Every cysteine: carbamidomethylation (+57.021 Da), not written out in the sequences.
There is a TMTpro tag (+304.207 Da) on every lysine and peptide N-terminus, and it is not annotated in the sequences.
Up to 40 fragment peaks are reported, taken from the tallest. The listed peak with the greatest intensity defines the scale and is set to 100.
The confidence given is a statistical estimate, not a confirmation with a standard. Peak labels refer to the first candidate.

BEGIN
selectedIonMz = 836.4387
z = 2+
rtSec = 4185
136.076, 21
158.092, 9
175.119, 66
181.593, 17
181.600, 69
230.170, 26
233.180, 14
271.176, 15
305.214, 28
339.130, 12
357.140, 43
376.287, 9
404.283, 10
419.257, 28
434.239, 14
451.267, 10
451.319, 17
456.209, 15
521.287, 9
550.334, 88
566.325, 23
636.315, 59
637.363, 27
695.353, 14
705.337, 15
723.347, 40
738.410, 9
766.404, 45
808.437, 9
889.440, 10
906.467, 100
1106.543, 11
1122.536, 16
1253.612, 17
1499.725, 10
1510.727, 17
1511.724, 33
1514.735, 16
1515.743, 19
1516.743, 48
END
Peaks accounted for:
y1 175.119
y3 451.267
y4 550.334
y8 906.467
y10 1106.543
y11 1253.612
b1 419.257
b2 566.325
b3 637.363
b4 766.404
b8 1122.536
y1-NH3 158.092
y2-NH3 271.176
y3-NH3 434.239
y8-NH3 889.440
a4 738.410
int(PGSD) 357.140
int(PGSDV) 456.209
Imm-Y 136.076
tag ion 305.214
Possible sequences: {"NFAEPGSDVYLR": "99%"}
PTMs: only the fixed ones; Precursor error: +2.4 ppm; Bond coverage: 7 of 11; From protein: Glycogen debranching enzyme (Agl, F8VPN4); Location: 470-481; Organism: Mus musculus; Measured neutral mass: 1670.863 Da

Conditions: The biological source of the sample is Mus musculus. A TMTpro 16-plex reference sample built from liver proteomes of eight genetically divergent mouse strains serves as a standard to measure reporter-ion interference, using peptides carrying strain-specific missense variants. The same mixed standard was injected in triplicate with three acquisition methods (high-resolution MS2, SPS-MS3, real-time-search MS3), each with and without FAIMS ion mobility. Experimental condition: material: liver; mixed channels: liver from 8 mouse strains (129S1/SvImJ, A/J, C57BL/6J, CAST/EiJ, NOD/ShiLtJ, NZO/HlLtJ, PWK/PhJ, WSB/EiJ). Proteins were digested with trypsin. Acquisition: HCD on Orbitrap Eclipse.